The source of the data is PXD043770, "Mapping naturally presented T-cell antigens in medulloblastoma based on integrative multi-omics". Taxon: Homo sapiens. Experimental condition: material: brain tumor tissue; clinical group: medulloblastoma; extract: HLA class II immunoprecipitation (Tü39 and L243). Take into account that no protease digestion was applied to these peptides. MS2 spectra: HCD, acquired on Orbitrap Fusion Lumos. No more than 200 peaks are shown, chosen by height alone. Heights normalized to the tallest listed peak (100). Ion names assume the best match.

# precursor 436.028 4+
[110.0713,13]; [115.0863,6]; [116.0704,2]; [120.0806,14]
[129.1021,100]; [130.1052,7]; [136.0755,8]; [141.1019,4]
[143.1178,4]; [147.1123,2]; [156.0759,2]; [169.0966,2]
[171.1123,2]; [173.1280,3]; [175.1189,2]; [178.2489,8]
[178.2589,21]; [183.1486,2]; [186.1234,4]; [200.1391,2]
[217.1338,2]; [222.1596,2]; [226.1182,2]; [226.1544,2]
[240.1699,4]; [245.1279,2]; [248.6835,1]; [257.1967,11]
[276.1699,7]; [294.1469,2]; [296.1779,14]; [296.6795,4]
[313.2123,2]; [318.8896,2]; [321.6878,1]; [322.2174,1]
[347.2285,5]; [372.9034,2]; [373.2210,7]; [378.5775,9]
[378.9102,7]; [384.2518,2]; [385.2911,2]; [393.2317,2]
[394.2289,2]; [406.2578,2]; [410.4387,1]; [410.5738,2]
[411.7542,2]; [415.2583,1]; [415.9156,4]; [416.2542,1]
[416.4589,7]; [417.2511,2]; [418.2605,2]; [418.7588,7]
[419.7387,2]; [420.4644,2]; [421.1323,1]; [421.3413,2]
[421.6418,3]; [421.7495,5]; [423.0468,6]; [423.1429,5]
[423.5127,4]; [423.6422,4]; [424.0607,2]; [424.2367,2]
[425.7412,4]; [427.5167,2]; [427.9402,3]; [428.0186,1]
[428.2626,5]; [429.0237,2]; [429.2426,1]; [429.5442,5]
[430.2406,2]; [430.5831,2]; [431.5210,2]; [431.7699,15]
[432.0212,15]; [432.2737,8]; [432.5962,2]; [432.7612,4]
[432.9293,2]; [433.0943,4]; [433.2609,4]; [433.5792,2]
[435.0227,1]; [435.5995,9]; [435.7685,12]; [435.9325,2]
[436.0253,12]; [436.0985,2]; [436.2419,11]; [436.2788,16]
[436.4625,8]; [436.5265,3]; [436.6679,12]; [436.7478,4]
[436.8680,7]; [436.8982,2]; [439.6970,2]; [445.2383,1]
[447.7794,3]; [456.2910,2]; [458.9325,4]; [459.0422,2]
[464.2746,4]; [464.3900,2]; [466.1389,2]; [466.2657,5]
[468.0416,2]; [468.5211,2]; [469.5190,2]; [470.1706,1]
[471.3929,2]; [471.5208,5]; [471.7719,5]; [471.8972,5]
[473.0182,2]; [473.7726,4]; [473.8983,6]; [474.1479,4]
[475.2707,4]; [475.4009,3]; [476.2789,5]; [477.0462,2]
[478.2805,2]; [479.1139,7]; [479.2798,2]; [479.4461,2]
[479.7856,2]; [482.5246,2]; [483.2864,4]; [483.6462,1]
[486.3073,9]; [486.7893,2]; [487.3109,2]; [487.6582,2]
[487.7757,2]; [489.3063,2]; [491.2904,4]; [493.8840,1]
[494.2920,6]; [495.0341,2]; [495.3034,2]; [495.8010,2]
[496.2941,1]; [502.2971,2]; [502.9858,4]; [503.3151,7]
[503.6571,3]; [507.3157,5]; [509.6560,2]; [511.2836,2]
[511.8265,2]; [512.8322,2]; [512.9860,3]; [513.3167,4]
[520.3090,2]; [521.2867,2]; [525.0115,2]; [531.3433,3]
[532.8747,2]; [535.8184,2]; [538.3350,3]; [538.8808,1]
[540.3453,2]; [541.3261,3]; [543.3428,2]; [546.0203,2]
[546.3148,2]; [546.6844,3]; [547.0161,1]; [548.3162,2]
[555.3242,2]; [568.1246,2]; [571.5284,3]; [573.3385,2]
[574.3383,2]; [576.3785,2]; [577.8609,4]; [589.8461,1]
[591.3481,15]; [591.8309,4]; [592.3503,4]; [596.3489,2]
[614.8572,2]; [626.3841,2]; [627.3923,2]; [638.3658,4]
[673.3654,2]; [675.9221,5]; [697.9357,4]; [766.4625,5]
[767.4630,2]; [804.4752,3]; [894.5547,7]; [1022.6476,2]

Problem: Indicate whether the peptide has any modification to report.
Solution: Nope.

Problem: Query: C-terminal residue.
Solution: S (serine).

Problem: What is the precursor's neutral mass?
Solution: The value is 1740.083 Da, the product of (m/z − 1.00728) and 4.

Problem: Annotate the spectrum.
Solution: y(3) +KLS 347.23, y(4) +F 494.29, y(5) +P 591.35, y(5)++ 296.18, y(9)++ 541.33, y(10)++ +F 614.86, y(13)+++ +KKK 538.34, b(2) +KK 257.20, b(2)++ 129.10, b(3) +K 385.29, b(7) 894.55, b(7)++ 447.78, b(8) +K 1022.65, b(8)++ 511.83, b(9)+++ +K 384.25, b(11)++ +PF 697.94, b(13)+++ +KL 546.02, y(5)-H2O 573.34, b(2)-NH3 240.17, b(4)-NH3++ 248.68, b(5)-NH3++ 322.22, b(8)-NH3++ 503.32, prec-H2O++++ 431.52, prec-NH3++++ 431.77, prec++++ 436.03, int KPF 373.22, int PFKL 486.31, Imm-F 120.08, y(5)++ M+1 296.68, prec-NH3++++ M+1 432.02, prec-NH3++++ M+2 432.27, prec++++ M+1 436.28, prec++++ M+2 436.53, int PFKL M+1 487.31, y(5)-H2O M+1 574.34, y(5) M+1 592.35

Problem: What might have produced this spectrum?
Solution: KKKKFSFKKPFKLS
Confidence: almost certain
Alternatives: none

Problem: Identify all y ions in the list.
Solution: y3, y4, y5, y9, y10 and y13.

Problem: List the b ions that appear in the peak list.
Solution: b2, b3, b7, b8, b9, b11 and b13.

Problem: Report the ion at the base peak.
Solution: The ion observed at m/z 129.1021 is b(2)++. It represents the first 2 residues (KK), charge 2+.

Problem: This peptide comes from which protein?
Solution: MARCKS-related protein (MARCKSL1, P49006), residues 88 to 101.